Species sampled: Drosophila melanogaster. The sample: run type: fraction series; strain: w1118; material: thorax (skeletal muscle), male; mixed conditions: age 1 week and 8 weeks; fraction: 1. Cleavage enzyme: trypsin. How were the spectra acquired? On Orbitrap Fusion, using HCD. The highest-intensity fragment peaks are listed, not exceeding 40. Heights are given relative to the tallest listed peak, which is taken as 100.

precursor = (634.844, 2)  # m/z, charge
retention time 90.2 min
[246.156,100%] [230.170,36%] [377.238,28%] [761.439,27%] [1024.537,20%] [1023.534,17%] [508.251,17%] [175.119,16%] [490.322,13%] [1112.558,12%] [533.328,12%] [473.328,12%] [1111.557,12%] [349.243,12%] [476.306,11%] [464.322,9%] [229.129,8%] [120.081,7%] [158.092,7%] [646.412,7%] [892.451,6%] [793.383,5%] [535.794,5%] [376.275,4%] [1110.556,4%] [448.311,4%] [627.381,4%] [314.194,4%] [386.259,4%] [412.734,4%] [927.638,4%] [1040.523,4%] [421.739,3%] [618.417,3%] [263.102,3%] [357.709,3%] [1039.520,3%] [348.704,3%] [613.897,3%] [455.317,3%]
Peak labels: y1 +R 175.119, y2 +A 246.156, y4 +FD 508.251, y7 +GLD 793.383, y8 +V 892.451, b1 +[TMT6plex]-F 377.238, b2 +V 476.306, b3 +G 533.328, b4 +L 646.412, b5 +D 761.439, b7 +FD 1023.534, y1-NH3 158.092, y2-NH3 229.129, a1 349.243, a2 448.311, a4 618.417, internal DF 263.102, F immonium 120.081, cleaved tag 230.170, b7 13C 1024.537
Peptide matches:
#1 [TMT6plex]-FVGLDFDAR (confidence 0.99)
Modifications: a TMT 6/10/11-plex tag on the N-terminus; Intensity explained: 75%; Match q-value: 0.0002; Taxon: Drosophila melanogaster; Observed mass: 1267.673 Da